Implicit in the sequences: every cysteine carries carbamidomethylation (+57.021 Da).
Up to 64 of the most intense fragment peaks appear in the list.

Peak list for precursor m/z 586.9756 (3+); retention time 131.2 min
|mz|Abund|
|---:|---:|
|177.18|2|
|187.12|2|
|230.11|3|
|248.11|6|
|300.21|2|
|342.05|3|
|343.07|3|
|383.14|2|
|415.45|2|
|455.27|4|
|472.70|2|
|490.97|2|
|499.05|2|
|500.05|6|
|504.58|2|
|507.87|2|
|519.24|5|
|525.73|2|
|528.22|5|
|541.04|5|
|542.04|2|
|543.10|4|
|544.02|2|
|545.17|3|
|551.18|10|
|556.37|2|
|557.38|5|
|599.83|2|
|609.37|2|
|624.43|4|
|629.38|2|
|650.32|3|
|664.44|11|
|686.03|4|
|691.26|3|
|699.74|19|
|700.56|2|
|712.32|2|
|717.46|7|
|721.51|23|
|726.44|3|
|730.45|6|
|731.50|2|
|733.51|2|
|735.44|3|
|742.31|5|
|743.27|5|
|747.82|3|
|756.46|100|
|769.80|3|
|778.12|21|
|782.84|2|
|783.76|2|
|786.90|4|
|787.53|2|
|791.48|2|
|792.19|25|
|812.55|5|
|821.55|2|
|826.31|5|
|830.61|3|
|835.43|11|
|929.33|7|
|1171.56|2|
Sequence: DALNESLGEIEKVLASA
Assignment confidence: 0.99
PTMs: none
Calculated mass: 1757.9047 Da
Error: +0.1 ppm
Intensity explained: 68%
Bond coverage: 12 of 16
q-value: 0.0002
Organism: Schizosaccharomyces pombe
Measured neutral mass: 1757.905 Da
Order not shown by the fragments: D1-A2, N4-E5, S6-L7, G8-E9
Fragment ions: {"177.18": "y2", "187.12": "b2", "230.11": "y3-H2O", "248.11": "y3", "343.07": "y4-H2O", "543.10": "b5", "544.02": "b5 13C", "650.32": "b12^2", "664.44": "y13-H2O^2", "699.74": "b13^2", "717.46": "y7", "721.51": "y14-H2O^2", "730.45": "y14^2", "743.27": "b7", "756.46": "b14^2", "778.12": "y15-H2O^2", "786.90": "y15^2", "792.19": "b15^2", "830.61": "y8", "835.43": "b16^2", "929.33": "b9", "1171.56": "b11"}

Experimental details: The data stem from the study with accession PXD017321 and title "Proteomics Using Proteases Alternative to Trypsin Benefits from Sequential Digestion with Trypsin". The specimen is from Schizosaccharomyces pombe OY26. The study compares proteases alternative to trypsin (elastase, AspN, GluC, chymotrypsin, proteinase K), alone or in sequential digestion with trypsin, for protein identification and sequence coverage in fission yeast whole cell lysates. The runs deposited here are replicate digests of one lysate with AspN or GluC. Sample details: strain: oy26; material: whole cell lysate; extract: in-gel digest with AspN. Digest: Asp-N. Measured on LTQ Orbitrap Elite (CID). The fragment scans are low resolution (about ±0.5 m/z).